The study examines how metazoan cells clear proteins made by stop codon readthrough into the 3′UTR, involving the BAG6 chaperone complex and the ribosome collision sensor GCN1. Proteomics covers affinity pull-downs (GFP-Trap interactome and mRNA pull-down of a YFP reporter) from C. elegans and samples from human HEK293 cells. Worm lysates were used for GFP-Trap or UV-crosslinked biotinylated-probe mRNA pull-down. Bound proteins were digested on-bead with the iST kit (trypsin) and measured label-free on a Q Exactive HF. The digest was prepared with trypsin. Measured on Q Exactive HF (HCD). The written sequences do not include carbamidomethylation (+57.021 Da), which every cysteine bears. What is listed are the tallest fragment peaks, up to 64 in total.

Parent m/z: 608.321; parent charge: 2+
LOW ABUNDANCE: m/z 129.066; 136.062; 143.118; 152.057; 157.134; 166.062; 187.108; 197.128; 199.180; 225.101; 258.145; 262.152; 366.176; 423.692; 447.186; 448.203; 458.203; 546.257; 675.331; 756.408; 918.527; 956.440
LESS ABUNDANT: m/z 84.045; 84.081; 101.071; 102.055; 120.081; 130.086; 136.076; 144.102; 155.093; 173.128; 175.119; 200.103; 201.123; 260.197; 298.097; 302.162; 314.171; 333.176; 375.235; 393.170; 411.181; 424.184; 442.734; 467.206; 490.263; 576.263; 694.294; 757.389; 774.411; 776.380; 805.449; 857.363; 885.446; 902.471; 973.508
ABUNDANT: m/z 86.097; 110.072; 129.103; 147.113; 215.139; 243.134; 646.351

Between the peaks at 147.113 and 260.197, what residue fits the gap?
It works out to 113.084, which fits leucine or isoleucine (L/I) (residue mass 113.084).

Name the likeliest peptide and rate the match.
HCLPEGYVLK, strong

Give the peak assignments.
y1 = 147.113, y2 = 260.197, y7 = 805.449, y8 = 918.527, b2 = 298.097, b3 = 411.181, b6 = 694.294, b7 = 857.363, b8 = 956.440, y1-H2O = 129.103, y1-NH3 = 130.086, b3-H2O = 393.170, int(PEGY) = 447.186, int(PEGYV) = 546.257, Imm-E-H2O = 84.045, Imm-K-NH3 = 84.081, Imm-L/I = 86.097, Imm-E = 102.055, Imm-H = 110.072, Imm-Y = 136.076

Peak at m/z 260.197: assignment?
m/z 260.197 is labelled y2, which refers to the last 2 residues (LK), charge 1+.

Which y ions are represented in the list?
y1, y2, y7 and y8.

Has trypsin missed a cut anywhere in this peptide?
None were missed.